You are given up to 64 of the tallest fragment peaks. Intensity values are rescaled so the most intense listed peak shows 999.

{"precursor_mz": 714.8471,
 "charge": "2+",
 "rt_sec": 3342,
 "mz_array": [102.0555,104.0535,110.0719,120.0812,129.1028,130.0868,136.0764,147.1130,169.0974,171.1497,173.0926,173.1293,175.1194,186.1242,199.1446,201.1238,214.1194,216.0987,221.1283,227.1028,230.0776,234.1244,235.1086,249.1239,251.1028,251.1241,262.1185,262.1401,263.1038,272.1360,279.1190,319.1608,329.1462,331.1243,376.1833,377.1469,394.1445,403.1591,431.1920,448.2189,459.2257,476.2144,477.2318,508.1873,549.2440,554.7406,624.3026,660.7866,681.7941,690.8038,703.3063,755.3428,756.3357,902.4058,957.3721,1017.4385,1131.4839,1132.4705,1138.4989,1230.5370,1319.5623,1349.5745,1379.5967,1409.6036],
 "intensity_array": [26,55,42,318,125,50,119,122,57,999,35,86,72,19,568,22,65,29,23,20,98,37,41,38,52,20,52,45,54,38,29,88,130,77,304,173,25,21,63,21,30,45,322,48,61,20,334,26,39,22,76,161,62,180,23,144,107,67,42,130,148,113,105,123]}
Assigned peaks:
104.0535,imm M
120.0812,imm F
129.1028,y1-H2O
130.0868,y1-NH3
147.1130,y1
171.1497,a2
186.1242,internal-VN-CO
199.1446,b2
214.1194,internal-VN
216.0987,internal-TGG
221.1283,internal-FT-CO
230.0776,internal-ND
235.1086,internal-DF-CO
249.1239,internal-FT
251.1241,internal-FM-CO
262.1401,y2
263.1038,internal-DF
279.1190,internal-FM
319.1608,y3
329.1462,internal-VND
331.1243,internal-TGGD
376.1833,y4
377.1469,internal-NDF
394.1445,internal-DFM
459.2257,y5-H2O
476.2144,internal-VNDF
477.2318,y5
508.1873,internal-NDFM
624.3026,y6
755.3428,y7
902.4058,y8
1017.4385,y9
1131.4839,y10
1230.5370,y11
Top hit: VVVNDFMFTGGDK (confident)
Molecular formula: C64H97N15O20S
Matched intensity: 75%
Bond coverage: 11 of 12
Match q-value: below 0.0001
Protein match: 5'-Nucleotidase C-terminal domain-containing protein (HMPREF9195_01411, A0AA87NRB0)
Neutral mass: 1427.680 Da
Order not shown by the fragments: none

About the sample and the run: Experimental condition: material: cell pellet. The digestion used trypsin. Acquisition instrument: Q Exactive.